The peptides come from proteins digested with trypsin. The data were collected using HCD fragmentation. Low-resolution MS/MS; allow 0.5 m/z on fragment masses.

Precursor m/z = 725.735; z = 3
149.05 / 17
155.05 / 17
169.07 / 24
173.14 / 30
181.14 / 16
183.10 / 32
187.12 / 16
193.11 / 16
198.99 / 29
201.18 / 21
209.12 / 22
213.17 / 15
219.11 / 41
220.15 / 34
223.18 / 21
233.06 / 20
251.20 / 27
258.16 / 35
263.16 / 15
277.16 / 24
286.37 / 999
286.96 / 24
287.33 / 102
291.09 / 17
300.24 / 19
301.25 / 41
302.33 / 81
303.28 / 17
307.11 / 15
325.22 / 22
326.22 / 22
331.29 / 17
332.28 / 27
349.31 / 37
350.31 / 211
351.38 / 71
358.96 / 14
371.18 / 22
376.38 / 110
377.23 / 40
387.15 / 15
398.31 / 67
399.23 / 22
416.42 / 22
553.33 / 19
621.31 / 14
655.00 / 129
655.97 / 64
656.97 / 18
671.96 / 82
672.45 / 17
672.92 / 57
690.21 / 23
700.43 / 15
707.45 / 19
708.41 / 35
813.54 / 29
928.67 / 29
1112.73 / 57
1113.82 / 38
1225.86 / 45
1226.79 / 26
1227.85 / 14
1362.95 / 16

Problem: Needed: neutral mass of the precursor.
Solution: Neutral mass: 2174.183 Da; formula: (m/z − 1.00728) × 3.

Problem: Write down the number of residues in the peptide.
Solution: Peptide length = 19 residues.

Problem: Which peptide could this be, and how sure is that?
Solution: (ac)-SSLGEAIIHLAIDLFHQIR (near certain)

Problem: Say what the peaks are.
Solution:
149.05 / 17 [?]
155.05 / 17 [?]
169.07 / 24 [?]
173.14 / 30 [?]
181.14 / 16 [?]
183.10 / 32 [?]
187.12 / 16 [?]
193.11 / 16 [?]
198.99 / 29 [?]
201.18 / 21 [?]
209.12 / 22 [?]
213.17 / 15 [?]
219.11 / 41 [?]
220.15 / 34 [?]
223.18 / 21 [?]
233.06 / 20 [?]
251.20 / 27 [?]
258.16 / 35 [?]
263.16 / 15 [?]
277.16 / 24 [?]
286.37 / 999 [?]
286.96 / 24 [?]
287.33 / 102 [?]
291.09 / 17 [?]
300.24 / 19 [?]
301.25 / 41 [?]
302.33 / 81 [a3]
303.28 / 17 [?]
307.11 / 15 [?]
325.22 / 22 [?]
326.22 / 22 [?]
331.29 / 17 [?]
332.28 / 27 [?]
349.31 / 37 [?]
350.31 / 211 [?]
351.38 / 71 [?]
358.96 / 14 [?]
371.18 / 22 [?]
376.38 / 110 [?]
377.23 / 40 [?]
387.15 / 15 [?]
398.31 / 67 [y3-H2O]
399.23 / 22 [y3-H2O+i]
416.42 / 22 [y3]
553.33 / 19 [?]
621.31 / 14 [?]
655.00 / 129 [?]
655.97 / 64 [?]
656.97 / 18 [?]
671.96 / 82 [?]
672.45 / 17 [?]
672.92 / 57 [?]
690.21 / 23 [?]
700.43 / 15 [?]
707.45 / 19 [?]
708.41 / 35 [?]
813.54 / 29 [?]
928.67 / 29 [y7]
1112.73 / 57 [y9]
1113.82 / 38 [y9+i]
1225.86 / 45 [y10]
1226.79 / 26 [y10+i]
1227.85 / 14 [?]
1362.95 / 16 [?]

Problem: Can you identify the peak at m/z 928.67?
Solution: At m/z 928.67 the ion is y7, which denotes the last 7 residues (DLFHQIR), charge 1+.

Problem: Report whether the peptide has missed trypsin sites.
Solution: Zero.

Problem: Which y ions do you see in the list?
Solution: y3, y7, y9 and y10.